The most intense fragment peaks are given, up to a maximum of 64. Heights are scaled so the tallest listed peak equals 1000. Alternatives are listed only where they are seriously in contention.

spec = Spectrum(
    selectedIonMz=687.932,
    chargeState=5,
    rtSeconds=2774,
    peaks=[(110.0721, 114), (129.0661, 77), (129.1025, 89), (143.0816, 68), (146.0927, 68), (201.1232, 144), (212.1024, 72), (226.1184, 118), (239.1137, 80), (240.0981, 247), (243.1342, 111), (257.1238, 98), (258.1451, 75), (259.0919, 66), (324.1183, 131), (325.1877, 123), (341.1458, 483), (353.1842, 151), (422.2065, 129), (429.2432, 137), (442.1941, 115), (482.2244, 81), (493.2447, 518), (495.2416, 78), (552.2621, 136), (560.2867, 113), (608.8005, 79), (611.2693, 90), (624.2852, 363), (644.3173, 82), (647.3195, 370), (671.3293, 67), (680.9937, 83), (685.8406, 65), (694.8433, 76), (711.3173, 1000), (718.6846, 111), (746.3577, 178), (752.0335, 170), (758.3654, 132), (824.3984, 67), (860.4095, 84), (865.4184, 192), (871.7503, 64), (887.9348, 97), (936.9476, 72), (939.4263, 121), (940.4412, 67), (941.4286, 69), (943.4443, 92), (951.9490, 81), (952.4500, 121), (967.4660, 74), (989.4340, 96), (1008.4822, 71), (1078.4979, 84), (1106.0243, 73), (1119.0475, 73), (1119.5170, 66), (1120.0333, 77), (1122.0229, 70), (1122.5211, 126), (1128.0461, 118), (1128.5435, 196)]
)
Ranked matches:
1) QQIEELENHLATQANNSHITPQDLSMAM[+15.9949]QK (fairly confident, 90%)
Elemental formula: C142H231N43O52S2 | Calculated monoisotopic mass: 3434.6195 Da | Share of listed intensity explained: 68% | Bond coverage: 9 of 29 | Protein match: Nucleoporin p58/p45 (NUP58, Q9BVL2) | Species: Homo sapiens | Residues the ladder does not order: I3-N15, N16-S17, H18-Q22, M28-K30
Peak identities:
- 422.2065: y3
- 493.2447: y4
- 624.2852: y5
- 711.3173: y6
- 824.3984: y7
- 939.4263: y8
- 758.3654: y13++
- 257.1238: b2
- 860.4095: b15++
- 129.1025: y1-H2O
- 258.1451: y2-NH3
- 429.2432: y4-CH4SO
- 560.2867: y5-CH4SO
- 647.3195: y6-CH4SO
- 239.1137: b2-H2O
- 240.0981: b2-NH3
- 353.1842: b3-NH3
- 482.2244: b4-NH3
- 611.2693: b5-NH3
- 552.2621: b9-H2O++
- 608.8005: b10-H2O++
- 644.3173: b11-H2O++
- 694.8433: b12-H2O++
- 951.9490: b17-H2O++
- 952.4500: b17-NH3++
- 1128.0461: b20-NH3++
- 201.1232: int LS
- 226.1184: int PQ
- 243.1342: int IE
- 259.0919: int EE
- 341.1458: int PQD
- 442.1941: int TPQD
- 110.0721: immonium H
- 1128.5435: b20-NH3++ isotope

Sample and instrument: Taxonomy: Homo sapiens. Proteolytic enzyme: trypsin. Peptide fragmentation: HCD.